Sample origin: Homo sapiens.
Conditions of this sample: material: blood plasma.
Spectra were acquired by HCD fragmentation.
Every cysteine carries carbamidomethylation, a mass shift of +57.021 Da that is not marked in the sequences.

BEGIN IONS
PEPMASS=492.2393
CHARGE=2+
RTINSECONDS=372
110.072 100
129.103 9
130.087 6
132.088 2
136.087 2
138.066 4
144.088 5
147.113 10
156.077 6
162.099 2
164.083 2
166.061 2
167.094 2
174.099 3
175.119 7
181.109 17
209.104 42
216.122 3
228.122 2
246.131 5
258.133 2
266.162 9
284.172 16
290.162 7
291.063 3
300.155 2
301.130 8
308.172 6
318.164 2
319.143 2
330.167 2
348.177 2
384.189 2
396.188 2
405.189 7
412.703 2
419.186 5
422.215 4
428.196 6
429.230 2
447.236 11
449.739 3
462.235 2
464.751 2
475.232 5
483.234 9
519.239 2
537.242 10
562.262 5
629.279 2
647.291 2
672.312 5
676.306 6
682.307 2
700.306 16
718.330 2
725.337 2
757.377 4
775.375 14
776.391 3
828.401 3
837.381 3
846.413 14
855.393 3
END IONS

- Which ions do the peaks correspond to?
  {"imm H": 110.072, "y1-H2O": 129.103, "y1-NH3": 130.087, "y1": 147.113, "a2": 181.109, "b2": 209.104, "y2-H2O": 266.162, "y2": 284.172, "b3-H2O": 290.162, "int YH": 301.130, "b3": 308.172, "b4-NH3": 405.189, "b7²⁺": 419.186, "b4": 422.215, "y3": 447.236, "precursor-H2O²⁺": 483.234, "b5": 537.242, "y4": 562.262, "a6": 672.312, "y5": 676.306, "b6": 700.306, "y6": 775.375, "y7": 846.413}

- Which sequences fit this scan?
  - HAVNN[Deamidated]YHK: 0.99

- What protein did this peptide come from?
  Apolipoprotein B-100 (APOB, P04114), residues 447 to 454.

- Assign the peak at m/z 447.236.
  The ion y3 accounts for m/z 447.236: the last 3 residues (YHK), charge 1+.

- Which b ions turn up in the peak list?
  b2, b3, b4, b5, b6 and b7.

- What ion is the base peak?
  m/z 110.072 is imm H: the immonium ion of histidine.